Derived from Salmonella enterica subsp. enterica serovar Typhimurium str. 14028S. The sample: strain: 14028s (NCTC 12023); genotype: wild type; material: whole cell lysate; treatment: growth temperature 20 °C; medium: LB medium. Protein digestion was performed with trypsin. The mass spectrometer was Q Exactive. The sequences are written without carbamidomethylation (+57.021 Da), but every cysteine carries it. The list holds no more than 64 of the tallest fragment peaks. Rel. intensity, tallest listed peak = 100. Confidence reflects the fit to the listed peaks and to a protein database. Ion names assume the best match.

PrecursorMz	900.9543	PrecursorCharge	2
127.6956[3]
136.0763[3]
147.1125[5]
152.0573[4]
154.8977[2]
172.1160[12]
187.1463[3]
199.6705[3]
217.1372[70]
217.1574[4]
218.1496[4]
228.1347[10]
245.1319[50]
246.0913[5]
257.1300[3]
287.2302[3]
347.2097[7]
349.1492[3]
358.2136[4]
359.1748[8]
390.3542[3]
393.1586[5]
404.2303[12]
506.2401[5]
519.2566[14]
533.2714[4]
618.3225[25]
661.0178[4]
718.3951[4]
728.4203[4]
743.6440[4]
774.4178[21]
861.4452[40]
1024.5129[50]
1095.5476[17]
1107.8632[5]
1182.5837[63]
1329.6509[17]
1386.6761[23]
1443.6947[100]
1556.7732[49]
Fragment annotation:
147.1125  y1
218.1496  y2
404.2303  y3
519.2566  y4
618.3225  y5
774.4178  y7
861.4452  y8
1024.5129  y9
1095.5476  y10
1182.5837  y11
1329.6509  y12
1386.6761  y13
1443.6947  y14
1556.7732  y15
245.1319  b2
358.2136  b3
217.1372  a2
228.1347  internal IGG
349.1492  internal GGFS
136.0763  immonium Y
Proposed sequence: MIIGGFSAYSGVVDWAK
Reliability: secure, 99%
Mods: none; Calculated mass: 1799.8916 Da; Precursor error: +1.3 ppm; Matched intensity: 86%; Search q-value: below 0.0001